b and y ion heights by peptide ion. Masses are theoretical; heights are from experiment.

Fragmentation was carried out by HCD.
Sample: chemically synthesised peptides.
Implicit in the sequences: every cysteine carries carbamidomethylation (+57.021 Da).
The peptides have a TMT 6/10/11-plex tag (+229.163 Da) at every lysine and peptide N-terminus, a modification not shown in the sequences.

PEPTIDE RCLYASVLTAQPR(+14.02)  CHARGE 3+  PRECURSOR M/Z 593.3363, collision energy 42
[189.135, 49] [y1]; [193.639, 11] [b1(2+)]; [273.655, 23] [b2(2+)]; [286.187, 35] [y2]; [330.197, 18] [b3(2+)]
[386.271, 7] [b1]; [411.728, 43] [b4(2+)]; [447.247, 44] [b5(2+)]; [485.283, 46] [y4]; [490.763, 90] [b6(2+)]
[540.297, 46] [b7(2+)]; [546.302, 4] [b2]; [586.331, 100] [y5]; [596.839, 26] [b8(2+)]; [647.363, 12] [b9(2+)]
[659.386, 9] [b3]; [699.415, 72] [y6]; [798.483, 15] [y7]; [822.449, 13] [b4]; [885.515, 19] [y8]
[893.486, 9] [b5]; [956.552, 14] [y9]; [980.518, 21] [b6]; [1079.587, 10] [b7]; [1119.616, 3] [y10]

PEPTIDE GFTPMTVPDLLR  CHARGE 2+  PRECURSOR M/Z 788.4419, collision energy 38
[175.119, 74] [y1]; [287.192, 38] [b1]; [288.203, 12] [y2]; [401.287, 100] [y3]; [434.260, 47] [b2]
[516.314, 2] [y4]; [535.308, 54] [b3]; [613.367, 18] [y5]; [712.435, 5] [y6]; [763.401, 10] [b5]
[813.483, 5] [y7]; [864.449, 20] [b6]; [944.523, 2] [y8]; [963.517, 10] [b7]; [1041.576, 15] [y9]
[1142.624, 3] [y10]; [1175.597, 5] [b9]; [1289.692, 3] [y11]

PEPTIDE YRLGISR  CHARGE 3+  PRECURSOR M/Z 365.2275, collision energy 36
[175.119, 65] [y1]; [188.121, 2] [y3(2+)]; [262.151, 39] [y2]; [273.174, 2] [y5(2+)]; [275.171, 30] [b2(2+)]
[351.224, 12] [y6(2+)]; [360.224, 18] [b4(2+)]; [375.235, 19] [y3]; [393.234, 26] [b1]; [416.766, 7] [b5(2+)]
[432.257, 100] [y4]; [545.341, 39] [y5]; [719.440, 3] [b4]

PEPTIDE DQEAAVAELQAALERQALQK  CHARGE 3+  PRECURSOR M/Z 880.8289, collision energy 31
[345.197, 50] [b1]; [376.276, 50] [y1]; [486.811, 100] [y6(2+)]; [602.298, 50] [b3]; [799.483, 50] [y12(2+)]

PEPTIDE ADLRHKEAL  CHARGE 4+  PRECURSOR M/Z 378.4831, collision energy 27
[132.102, 24] [y1]; [203.139, 13] [y2]; [274.831, 7] [b5(3+)]; [301.207, 2] [b1]; [328.205, 13] [y6(3+)]
[343.213, 6] [b4(2+)]; [365.899, 39] [y7(3+)]; [393.917, 26] [b6(3+)]; [411.743, 9] [b5(2+)]; [413.753, 4] [y5(2+)]
[416.234, 100] [b2]; [436.931, 95] [b7(3+)]; [460.610, 78] [b8(3+)]; [491.803, 5] [y6(2+)]

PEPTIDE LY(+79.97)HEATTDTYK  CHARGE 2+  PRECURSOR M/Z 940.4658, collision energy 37
[343.254, 47] [b1]; [376.276, 100] [y1]; [539.339, 16] [y2]; [586.284, 32] [b2]; [620.776, 6] [b8(2+)]
[640.387, 69] [y3]; [723.343, 28] [b3]; [755.414, 14] [y4]; [852.385, 34] [b4]; [856.461, 12] [y5]
[923.423, 20] [b5]; [957.509, 20] [y6]; [1028.546, 33] [y7]; [1157.589, 19] [y8]; [1240.545, 19] [b8]
[1294.648, 18] [y9]; [1504.656, 7] [b10]

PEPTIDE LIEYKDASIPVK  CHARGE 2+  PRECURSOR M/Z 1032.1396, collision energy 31
[343.254, 11] [b1]; [376.276, 29] [y1]; [456.338, 9] [b2]; [572.397, 100] [y3]; [585.381, 12] [b3]
[610.868, 6] [b6(2+)]; [658.421, 2] [y8(2+)]; [685.481, 7] [y4]; [689.903, 7] [b8(2+)]; [739.953, 13] [y9(2+)]
[746.445, 14] [b9(2+)]; [748.444, 4] [b4]; [772.513, 5] [y5]; [794.971, 3] [b10(2+)]; [804.474, 5] [y10(2+)]
[843.550, 30] [y6]; [861.016, 10] [y11(2+)]; [958.577, 9] [y7]; [1105.702, 8] [b5]; [1220.729, 35] [b6]
[1291.766, 6] [b7]; [1315.835, 4] [y8]; [1378.798, 20] [b8]; [1478.898, 4] [y9]; [1491.882, 38] [b9]
[1607.941, 5] [y10]; [1688.004, 7] [b11]; [1721.025, 2] [y11]

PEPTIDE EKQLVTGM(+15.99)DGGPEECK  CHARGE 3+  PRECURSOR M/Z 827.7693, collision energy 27
[268.657, 2] [y2(2+)]; [358.739, 9] [b2(2+)]; [359.213, 10] [b1]; [376.276, 36] [y1]; [422.768, 44] [b3(2+)]
[446.226, 31] [y5(2+)]; [474.737, 6] [y6(2+)]; [479.310, 100] [b4(2+)]; [503.247, 2] [y7(2+)]; [528.845, 93] [b5(2+)]
[536.306, 66] [y2]; [560.761, 1] [y8(2+)]; [579.368, 45] [b6(2+)]; [607.879, 41] [b7(2+)]; [665.349, 49] [y3]
[716.471, 8] [b2]; [738.910, 26] [b9(2+)]; [767.421, 15] [b10(2+)]; [794.392, 19] [y4]; [795.932, 17] [b11(2+)]
[844.529, 19] [b3]; [891.444, 54] [y5]; [908.979, 5] [b13(2+)]; [948.466, 29] [y6]; [957.613, 28] [b4]
[973.501, 2] [b14(2+)]; [1005.487, 82] [y7]; [1056.682, 30] [b5]; [1062.047, 2] [y15(2+)]; [1120.514, 30] [y8]
[1157.729, 13] [b6]; [1214.751, 7] [b7]; [1267.550, 2] [y9]; [1324.571, 7] [y10]; [1425.619, 8] [y11]
[1476.813, 2] [b9]; [1524.687, 2] [y12]; [1590.856, 2] [b11]

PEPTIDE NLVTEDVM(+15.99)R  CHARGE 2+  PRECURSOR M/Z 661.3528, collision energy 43
[175.119, 85] [y1]; [344.213, 100] [b1]; [421.223, 8] [y3]; [457.297, 100] [b2]; [556.366, 77] [b3]
[657.413, 27] [b4]; [786.456, 19] [b5]; [901.483, 93] [b6]; [1000.551, 8] [b7]